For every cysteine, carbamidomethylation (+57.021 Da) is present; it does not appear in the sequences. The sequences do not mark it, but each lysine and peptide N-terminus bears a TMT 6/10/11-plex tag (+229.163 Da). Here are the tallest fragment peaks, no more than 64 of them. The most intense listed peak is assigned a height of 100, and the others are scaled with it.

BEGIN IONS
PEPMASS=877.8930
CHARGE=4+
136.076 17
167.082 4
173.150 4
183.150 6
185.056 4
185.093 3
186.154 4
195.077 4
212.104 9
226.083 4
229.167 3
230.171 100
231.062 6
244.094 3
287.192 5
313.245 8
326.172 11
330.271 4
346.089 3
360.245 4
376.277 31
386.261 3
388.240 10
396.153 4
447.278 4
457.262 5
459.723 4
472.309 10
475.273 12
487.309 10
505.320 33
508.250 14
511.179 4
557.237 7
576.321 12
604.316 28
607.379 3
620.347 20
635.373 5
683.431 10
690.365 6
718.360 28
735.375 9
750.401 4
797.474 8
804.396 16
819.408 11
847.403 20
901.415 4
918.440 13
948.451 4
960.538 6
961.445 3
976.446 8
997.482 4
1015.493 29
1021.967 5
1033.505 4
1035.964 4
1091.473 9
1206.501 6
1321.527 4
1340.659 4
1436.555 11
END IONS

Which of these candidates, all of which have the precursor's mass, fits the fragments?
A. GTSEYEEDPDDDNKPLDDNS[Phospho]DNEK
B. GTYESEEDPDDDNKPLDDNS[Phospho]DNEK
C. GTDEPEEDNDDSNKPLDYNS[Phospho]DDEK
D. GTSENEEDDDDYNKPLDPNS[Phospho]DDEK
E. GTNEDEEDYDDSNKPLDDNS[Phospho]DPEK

Option D: GTSENEEDDDDYNKPLDPNS[Phospho]DDEK.

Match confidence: very high
Peak annotations: 136.076 immonium Y, 212.104 PN internal, 226.083 EN-18 internal, 230.171 cleaved tag, 231.062 DD internal, 244.094 EN internal, 287.192 b1, 326.172 PLD internal, 346.089 DDD internal, 360.245 a2, 376.277 y1, 388.240 b2, 447.278 a3, 457.262 b3-18, 459.723 y6-98^2+, 472.309 NK internal, 475.273 b3, 487.309 y2-18, 505.320 y2, 508.250 y7-98^2+, 557.237 y7^2+, 576.321 a4, 604.316 b4, 620.347 y3, 635.373 YNK internal, 683.431 KPLD internal, 690.365 a5, 718.360 b5, 735.375 y4, 750.401 DYNK internal, 804.396 y5-98, 819.408 a6, 847.403 b6, 918.440 y6-98, 948.451 a7, 976.446 b7, 1015.493 y7-98, 1035.964 b14^2+, 1091.473 b8, 1206.501 b9, 1321.527 b10, 1340.659 y10-98, 1436.555 b11